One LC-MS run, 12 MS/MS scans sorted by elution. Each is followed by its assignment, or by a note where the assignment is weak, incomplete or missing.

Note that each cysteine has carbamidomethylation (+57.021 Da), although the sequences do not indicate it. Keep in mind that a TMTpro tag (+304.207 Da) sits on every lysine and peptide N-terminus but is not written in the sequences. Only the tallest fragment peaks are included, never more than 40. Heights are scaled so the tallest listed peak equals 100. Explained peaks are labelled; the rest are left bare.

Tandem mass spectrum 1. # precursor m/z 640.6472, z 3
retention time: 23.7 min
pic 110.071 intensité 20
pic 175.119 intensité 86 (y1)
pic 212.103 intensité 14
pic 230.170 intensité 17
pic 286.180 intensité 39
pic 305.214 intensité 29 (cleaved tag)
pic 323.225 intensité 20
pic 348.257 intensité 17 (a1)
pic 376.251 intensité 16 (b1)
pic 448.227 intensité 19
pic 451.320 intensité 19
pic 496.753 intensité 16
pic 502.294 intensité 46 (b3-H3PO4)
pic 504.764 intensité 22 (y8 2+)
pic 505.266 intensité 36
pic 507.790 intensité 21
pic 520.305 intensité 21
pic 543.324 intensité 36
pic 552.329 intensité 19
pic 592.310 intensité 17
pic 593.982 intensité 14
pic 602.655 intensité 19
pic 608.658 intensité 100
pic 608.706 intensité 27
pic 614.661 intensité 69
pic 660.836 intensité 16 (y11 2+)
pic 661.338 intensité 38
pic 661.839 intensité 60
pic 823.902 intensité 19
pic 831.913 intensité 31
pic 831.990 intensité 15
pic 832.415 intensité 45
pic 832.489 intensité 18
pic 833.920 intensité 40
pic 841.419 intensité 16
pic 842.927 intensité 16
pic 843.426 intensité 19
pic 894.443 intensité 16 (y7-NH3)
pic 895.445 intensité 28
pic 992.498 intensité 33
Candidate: AGS(+79.97)PNTPPPREQER
Assignment confidence: likely
Competing matches: AGSPNT(+79.97)PPPREQER - unlikely
The fragments leave the site open.
Protein: S-adenosylmethionine sensor upstream of mTORC1 (SAMTOR, Q1RMZ1)

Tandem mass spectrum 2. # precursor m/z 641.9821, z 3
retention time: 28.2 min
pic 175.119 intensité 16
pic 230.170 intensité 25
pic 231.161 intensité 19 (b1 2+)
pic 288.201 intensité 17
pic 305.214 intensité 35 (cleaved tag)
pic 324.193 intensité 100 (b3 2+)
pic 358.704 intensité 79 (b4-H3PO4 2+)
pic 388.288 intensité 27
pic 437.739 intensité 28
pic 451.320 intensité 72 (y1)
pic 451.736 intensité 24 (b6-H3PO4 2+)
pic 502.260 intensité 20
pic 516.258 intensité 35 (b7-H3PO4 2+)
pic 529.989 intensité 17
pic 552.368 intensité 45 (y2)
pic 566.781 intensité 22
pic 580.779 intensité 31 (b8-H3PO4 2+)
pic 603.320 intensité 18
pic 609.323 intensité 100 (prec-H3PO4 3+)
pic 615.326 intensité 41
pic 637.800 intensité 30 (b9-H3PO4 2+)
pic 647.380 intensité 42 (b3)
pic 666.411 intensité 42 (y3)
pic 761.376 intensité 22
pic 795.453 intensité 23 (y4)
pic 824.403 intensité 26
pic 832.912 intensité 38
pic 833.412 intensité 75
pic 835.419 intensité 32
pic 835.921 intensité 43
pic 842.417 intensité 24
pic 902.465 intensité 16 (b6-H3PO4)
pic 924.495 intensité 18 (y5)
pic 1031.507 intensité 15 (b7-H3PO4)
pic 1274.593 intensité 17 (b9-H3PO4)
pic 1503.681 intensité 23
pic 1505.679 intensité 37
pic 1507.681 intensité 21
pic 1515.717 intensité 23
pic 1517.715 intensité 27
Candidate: RADS(+79.97)GEEENTK
Assignment confidence: confident
Modified residues: phosphorylation on S4 | Protein: Protein PBDC1 (PBDC1, Q9BVG4)

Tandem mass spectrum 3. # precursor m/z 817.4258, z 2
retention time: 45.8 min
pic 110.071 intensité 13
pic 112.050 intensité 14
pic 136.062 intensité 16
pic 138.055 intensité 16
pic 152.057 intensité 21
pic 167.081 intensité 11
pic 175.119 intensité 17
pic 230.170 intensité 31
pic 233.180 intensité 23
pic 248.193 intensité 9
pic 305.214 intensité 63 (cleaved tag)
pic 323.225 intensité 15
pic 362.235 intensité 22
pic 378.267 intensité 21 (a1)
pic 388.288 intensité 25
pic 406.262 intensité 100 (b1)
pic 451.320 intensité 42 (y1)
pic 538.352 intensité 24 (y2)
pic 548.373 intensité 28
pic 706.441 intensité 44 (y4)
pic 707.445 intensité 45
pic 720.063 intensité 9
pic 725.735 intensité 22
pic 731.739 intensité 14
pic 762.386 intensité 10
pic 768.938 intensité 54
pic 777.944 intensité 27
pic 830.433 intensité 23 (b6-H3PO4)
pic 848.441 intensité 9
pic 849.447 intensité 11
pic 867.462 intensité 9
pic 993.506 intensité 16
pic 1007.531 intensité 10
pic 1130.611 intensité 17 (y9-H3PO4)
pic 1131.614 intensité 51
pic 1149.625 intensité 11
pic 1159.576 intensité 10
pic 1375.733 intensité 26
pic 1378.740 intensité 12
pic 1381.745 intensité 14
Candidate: TPNSGS(+79.97)PASK
Assignment confidence: possible
Competing matches: TPNS(+79.97)GSPASK - unlikely
The fragments leave the site open.
Protein: Zinc finger protein 618 (ZNF618, Q5T7W0)

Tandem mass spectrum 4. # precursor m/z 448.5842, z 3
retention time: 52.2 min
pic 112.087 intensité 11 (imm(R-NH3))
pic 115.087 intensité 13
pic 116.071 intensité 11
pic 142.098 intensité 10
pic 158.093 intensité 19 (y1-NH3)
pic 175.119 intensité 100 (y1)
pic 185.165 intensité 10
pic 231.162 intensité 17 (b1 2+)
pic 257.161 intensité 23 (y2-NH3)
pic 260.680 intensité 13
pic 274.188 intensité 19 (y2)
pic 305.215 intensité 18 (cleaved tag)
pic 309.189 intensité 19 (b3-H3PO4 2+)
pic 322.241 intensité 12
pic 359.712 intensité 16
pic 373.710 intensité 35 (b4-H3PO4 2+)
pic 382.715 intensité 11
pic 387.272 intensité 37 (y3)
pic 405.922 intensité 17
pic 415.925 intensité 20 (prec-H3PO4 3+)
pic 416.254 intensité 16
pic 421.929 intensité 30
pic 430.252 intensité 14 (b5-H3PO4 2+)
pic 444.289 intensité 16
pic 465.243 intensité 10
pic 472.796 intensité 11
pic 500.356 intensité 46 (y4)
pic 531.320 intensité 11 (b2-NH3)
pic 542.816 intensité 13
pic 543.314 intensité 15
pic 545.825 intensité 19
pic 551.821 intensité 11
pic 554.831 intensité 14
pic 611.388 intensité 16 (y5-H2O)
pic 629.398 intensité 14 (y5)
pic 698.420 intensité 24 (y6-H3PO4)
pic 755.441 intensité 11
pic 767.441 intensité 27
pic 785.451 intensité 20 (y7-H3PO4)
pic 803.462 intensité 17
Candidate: RSS(+79.97)ELLVR
Assignment confidence: probable
Modified residues: phosphorylation on S3 | Protein: Kinesin light chain 4 (KLC4, Q9NSK0)

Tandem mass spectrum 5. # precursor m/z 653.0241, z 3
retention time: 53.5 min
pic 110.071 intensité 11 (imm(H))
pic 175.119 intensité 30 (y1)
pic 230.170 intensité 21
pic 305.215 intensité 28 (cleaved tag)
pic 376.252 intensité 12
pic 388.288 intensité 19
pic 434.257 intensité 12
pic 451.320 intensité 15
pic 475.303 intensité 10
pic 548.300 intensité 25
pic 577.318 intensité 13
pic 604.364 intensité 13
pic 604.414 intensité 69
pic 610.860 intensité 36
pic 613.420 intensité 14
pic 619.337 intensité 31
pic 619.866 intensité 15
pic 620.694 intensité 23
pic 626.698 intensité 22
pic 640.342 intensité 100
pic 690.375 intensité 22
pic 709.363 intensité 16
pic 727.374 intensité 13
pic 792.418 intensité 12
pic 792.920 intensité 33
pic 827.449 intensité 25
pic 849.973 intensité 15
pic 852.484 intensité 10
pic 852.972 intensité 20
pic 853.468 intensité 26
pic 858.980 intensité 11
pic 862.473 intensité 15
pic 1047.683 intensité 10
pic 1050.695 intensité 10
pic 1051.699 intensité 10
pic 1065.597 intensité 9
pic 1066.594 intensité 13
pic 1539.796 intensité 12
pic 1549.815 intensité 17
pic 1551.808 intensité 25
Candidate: VTEHGT(+79.97)PKPFR
Assignment confidence: possible
Competing matches: VT(+79.97)EHGTPKPFR - unlikely
The fragments leave the site open.

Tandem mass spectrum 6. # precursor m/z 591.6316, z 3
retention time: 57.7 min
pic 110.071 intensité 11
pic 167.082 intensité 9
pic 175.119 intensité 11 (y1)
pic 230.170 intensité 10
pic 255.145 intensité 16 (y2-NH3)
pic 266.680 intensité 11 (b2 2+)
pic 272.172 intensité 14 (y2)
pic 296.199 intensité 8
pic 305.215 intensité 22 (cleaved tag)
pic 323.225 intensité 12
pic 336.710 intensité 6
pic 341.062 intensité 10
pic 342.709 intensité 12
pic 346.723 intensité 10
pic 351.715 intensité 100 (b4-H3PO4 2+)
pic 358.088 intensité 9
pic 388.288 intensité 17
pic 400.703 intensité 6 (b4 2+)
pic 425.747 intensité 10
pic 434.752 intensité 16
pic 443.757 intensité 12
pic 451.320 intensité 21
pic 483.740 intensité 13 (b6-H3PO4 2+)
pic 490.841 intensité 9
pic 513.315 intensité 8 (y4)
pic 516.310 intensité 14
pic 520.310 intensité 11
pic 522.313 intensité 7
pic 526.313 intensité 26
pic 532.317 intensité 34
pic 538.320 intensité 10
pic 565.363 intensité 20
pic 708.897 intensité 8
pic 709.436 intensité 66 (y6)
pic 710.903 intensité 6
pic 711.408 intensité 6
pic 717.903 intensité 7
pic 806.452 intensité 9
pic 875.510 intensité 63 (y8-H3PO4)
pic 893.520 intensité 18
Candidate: ARST(+79.97)PS(+79.97)PVLQPR
Assignment confidence: probable
Competing matches: ARS(+79.97)TPS(+79.97)PVLQPR - unlikely
The fragments leave the site open.
Modified residues: phosphorylation on T4 and phosphorylation on S6 | Protein: Histone-lysine N-methyltransferase, H3 lysine-79 specific (DOT1L, Q8TEK3)

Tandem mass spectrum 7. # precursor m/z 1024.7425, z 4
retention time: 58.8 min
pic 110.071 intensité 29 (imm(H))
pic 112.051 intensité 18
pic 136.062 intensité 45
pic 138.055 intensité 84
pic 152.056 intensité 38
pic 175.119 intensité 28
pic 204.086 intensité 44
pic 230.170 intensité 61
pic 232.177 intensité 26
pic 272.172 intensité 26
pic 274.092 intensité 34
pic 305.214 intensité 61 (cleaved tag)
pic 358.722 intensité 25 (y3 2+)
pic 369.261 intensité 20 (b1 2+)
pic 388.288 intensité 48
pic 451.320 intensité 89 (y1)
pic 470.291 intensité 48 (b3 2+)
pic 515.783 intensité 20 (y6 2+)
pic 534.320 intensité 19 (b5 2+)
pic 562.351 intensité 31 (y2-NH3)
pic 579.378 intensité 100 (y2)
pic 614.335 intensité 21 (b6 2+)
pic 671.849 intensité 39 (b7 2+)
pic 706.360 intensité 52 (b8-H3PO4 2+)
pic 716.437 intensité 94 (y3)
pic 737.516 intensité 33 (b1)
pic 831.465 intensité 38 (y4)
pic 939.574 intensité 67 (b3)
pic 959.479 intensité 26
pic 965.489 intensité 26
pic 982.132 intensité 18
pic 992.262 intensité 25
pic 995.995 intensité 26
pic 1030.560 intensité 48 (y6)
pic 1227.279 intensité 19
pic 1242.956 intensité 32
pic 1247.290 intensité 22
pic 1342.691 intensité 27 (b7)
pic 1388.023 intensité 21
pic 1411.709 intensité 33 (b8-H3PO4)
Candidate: KSDGACDS(+79.97)PSS(+79.97)DKENSSQIAQDHQK
Assignment confidence: unlikely
Competing matches: KSDGACDS(+79.97)PS(+79.97)SDKENSSQIAQDHQK - unlikely; KSDGACDS(+79.97)PSSDKENSS(+79.97)QIAQDHQK - unlikely; KSDGACDS(+79.97)PSSDKENS(+79.97)SQIAQDHQK - unlikely
The fragments leave the site open.
Protein: Tyrosine-protein kinase BAZ1B (BAZ1B, Q9UIG0)

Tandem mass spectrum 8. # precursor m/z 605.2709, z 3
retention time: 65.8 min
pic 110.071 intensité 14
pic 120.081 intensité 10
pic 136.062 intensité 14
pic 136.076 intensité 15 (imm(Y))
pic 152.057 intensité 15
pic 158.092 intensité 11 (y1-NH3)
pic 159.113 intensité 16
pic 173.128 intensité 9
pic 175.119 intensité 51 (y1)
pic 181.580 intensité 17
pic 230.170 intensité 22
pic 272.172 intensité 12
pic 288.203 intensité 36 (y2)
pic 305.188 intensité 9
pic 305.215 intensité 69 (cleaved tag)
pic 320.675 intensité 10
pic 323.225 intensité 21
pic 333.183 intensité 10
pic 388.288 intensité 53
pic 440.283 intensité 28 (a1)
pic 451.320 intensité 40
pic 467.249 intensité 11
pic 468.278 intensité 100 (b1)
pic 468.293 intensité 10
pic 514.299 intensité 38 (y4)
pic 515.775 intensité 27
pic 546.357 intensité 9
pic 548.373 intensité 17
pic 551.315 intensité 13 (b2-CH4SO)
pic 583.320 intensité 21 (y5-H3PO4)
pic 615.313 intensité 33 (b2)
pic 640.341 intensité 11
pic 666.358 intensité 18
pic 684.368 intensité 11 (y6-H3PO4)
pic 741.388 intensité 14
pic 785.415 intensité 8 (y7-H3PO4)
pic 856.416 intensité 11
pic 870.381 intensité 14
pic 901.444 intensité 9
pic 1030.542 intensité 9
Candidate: YM(+15.99)NSDTTS(+79.97)PELR
Assignment confidence: probable
Modified residues: oxidation on M2 and phosphorylation on S8 | Protein: Paired amphipathic helix protein Sin3a (SIN3A, Q96ST3)

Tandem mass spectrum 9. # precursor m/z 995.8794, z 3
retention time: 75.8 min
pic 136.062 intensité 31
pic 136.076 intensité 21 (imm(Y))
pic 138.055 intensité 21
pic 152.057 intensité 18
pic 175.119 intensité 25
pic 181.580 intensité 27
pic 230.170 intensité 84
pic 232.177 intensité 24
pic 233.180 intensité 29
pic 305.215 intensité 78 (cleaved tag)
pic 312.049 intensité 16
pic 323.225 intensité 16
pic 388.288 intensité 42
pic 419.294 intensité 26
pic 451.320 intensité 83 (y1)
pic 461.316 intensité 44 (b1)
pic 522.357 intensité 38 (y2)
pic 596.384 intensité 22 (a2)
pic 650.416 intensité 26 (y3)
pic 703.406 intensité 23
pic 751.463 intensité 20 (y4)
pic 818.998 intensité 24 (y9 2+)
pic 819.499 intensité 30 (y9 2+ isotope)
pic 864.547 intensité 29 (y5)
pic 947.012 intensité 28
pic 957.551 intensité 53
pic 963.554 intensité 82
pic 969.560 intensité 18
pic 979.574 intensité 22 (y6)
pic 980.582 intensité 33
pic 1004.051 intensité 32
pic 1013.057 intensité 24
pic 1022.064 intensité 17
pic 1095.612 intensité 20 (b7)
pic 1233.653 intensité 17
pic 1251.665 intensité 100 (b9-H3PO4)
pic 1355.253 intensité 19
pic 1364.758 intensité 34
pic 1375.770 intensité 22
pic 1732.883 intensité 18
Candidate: RYPSSISSS(+79.97)PQKDLTQAK
Assignment confidence: probable
Competing matches: RYPSSISS(+79.97)SPQKDLTQAK - unlikely
The fragments leave the site open.
Modified residues: phosphorylation on S9 | Protein: Ubiquitin-associated protein 2-like (UBAP2L, Q14157)

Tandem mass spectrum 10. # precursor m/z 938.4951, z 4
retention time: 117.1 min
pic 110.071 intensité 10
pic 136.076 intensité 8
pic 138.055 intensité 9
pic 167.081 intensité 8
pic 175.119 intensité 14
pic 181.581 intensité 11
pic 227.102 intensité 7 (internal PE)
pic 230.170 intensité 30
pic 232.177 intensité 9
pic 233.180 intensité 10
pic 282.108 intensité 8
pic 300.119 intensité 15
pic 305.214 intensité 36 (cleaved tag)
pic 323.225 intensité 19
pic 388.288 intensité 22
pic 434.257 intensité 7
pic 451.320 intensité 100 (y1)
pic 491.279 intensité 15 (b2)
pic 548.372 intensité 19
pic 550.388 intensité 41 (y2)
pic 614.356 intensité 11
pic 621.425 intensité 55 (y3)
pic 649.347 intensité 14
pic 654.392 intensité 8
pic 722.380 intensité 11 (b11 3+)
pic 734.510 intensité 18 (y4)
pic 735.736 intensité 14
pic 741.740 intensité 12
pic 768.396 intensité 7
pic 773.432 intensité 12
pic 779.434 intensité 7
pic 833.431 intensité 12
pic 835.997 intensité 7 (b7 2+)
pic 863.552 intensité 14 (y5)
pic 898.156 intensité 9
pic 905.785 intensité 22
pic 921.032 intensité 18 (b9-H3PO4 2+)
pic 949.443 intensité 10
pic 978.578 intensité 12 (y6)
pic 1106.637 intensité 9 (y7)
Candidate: ADEGKKETS(+79.97)PES(+79.97)SLIQDEIAVK
Assignment confidence: possible
Competing matches: ADEGKKETS(+79.97)PESS(+79.97)LIQDEIAVK - possible; ADEGKKET(+79.97)SPES(+79.97)SLIQDEIAVK - unlikely; ADEGKKET(+79.97)SPESS(+79.97)LIQDEIAVK - unlikely
The fragments leave the site open.
Protein: Microtubule-associated protein 2 (MAP2, P11137)

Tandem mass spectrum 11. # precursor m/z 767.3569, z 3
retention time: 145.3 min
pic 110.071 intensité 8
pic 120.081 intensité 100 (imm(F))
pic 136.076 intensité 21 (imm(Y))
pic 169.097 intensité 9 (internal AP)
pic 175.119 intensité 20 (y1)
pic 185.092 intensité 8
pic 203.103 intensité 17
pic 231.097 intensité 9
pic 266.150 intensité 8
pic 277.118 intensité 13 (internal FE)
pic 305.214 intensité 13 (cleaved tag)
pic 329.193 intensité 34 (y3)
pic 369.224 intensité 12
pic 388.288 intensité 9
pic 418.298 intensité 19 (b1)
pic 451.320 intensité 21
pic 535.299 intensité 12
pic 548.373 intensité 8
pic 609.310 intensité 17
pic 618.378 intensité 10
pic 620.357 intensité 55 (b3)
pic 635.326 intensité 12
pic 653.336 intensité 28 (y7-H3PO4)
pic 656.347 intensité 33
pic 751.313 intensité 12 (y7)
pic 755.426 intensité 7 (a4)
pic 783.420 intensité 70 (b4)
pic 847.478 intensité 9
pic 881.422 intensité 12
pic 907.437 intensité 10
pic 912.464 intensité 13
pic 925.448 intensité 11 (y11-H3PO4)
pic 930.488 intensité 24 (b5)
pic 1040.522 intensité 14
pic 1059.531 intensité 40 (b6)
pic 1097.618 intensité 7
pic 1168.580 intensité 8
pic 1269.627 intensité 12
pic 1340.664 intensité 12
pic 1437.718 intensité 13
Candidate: ISDYFEFAGGSAPGTS(+79.97)PGR
Assignment confidence: probable
Competing matches: ISDYFEFAGGSAPGT(+79.97)SPGR - unlikely
The fragments leave the site open.
Modified residues: phosphorylation on S16 | Protein: Serine/threonine-protein kinase tousled-like 2 (TLK2, Q86UE8)

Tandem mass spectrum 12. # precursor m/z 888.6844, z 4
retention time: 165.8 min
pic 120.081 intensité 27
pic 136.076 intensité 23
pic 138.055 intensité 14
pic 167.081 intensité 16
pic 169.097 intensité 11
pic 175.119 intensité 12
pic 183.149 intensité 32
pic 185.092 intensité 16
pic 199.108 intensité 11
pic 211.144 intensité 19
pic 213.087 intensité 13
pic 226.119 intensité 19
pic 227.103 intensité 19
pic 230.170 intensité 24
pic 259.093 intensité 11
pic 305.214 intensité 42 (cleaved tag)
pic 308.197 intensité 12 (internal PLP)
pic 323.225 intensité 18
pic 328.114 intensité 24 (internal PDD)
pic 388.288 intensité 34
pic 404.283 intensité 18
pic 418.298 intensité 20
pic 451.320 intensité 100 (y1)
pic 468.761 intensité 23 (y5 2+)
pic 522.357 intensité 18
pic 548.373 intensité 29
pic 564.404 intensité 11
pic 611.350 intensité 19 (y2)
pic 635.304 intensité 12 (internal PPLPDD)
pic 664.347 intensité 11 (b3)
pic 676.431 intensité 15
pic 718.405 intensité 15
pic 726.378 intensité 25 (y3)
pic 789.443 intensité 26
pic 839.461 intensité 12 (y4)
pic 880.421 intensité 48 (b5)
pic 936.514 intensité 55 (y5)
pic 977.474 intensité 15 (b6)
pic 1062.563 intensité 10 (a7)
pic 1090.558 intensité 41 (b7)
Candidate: TEESEPLPSCPGS(+79.97)PPLPDDLLPLDCK
Assignment confidence: likely
Competing matches: TEESEPLPS(+79.97)CPGSPPLPDDLLPLDCK - unlikely
The fragments leave the site open.
Protein: STAGA complex 65 subunit gamma (SUPT7L, O94864)

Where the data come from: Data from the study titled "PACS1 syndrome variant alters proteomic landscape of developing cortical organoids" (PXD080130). Organism: Homo sapiens. Experimental condition: material: cortical organoids. Protein digestion was performed with trypsin. Tandem mass spectra were obtained on Orbitrap Fusion Lumos by means of HCD fragmentation.